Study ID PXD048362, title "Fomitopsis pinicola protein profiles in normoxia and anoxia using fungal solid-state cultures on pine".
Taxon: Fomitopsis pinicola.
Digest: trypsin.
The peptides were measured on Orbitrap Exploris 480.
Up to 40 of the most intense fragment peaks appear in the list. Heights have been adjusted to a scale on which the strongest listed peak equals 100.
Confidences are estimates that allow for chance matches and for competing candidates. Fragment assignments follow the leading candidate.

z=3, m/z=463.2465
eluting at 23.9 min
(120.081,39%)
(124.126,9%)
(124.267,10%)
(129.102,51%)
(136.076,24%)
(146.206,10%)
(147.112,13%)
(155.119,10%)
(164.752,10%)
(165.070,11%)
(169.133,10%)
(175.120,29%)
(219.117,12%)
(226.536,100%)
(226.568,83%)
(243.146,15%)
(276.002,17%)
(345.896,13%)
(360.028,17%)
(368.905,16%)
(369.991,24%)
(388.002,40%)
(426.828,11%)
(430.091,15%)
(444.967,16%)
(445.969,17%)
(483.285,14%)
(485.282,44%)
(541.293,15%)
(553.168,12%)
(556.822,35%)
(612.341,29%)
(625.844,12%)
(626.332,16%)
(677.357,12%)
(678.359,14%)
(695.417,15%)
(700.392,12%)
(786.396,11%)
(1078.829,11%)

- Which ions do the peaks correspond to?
  y4 485.282 | immonium F 120.081 | y9++ 556.822 | y1 175.120 | y10-NH3++ 612.341 | y4++ 243.146 | y6 695.417 | b9-H2O++ 541.293 | y8++ 483.285

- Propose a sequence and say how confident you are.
  M[Oxidation]QFNRPIPVNR (0.98)